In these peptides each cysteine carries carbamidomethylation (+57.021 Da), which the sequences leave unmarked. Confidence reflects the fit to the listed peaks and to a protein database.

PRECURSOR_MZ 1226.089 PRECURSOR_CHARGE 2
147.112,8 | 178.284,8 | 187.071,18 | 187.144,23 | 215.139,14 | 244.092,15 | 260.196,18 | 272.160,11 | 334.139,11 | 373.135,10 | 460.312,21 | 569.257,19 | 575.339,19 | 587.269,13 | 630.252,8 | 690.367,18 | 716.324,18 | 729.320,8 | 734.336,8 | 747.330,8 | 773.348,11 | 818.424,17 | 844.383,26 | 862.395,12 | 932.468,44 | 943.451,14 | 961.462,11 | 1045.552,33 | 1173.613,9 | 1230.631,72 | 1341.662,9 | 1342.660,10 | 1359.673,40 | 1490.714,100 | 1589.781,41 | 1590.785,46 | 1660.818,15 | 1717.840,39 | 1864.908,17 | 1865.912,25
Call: TLGEGEFGAVMEGQLNQDDSILK (prob. 0.99)
PTMs: none
Elemental formula: C104H167N27O39S
Bond coverage: 18 of 22
Protein match: Tyrosine-protein kinase receptor UFO (AXL, P30530)
Protein positions: 541-563
Taxon: Homo sapiens
Residues the ladder does not order: T1-L2, E4-E6, S20-I21
Fragment annotation: 147.112 y1, 187.071 internal GE, 187.144 a2, 215.139 b2, 244.092 internal QD, 260.196 y2, 272.160 b3, 334.139 internal GEF, 373.135 internal GEGE, 460.312 y4, 569.257 b6-H2O, 575.339 y5, 587.269 b6, 690.367 y6, 716.324 b7-H2O, 734.336 b7, 773.348 b8-H2O, 818.424 y7, 844.383 b9-H2O, 862.395 b9, 932.468 y8, 943.451 b10-H2O, 961.462 b10, 1045.552 y9, 1173.613 y10, 1230.631 y11, 1341.662 y12-H2O, 1342.660 y12-H2O iso1, 1359.673 y12, 1490.714 y13, 1589.781 y14, 1590.785 y14 iso1, 1660.818 y15, 1717.840 y16, 1864.908 y17, 1865.912 y17 iso1

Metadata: The sample is from Homo sapiens. The sample: strain: U2OS; material: cells; genotype: overexpression of TMEM55B-GFP; extract: GFP immunoprecipitation, gel bands. Digested with trypsin. These are HCD spectra acquired on Orbitrap Fusion Lumos.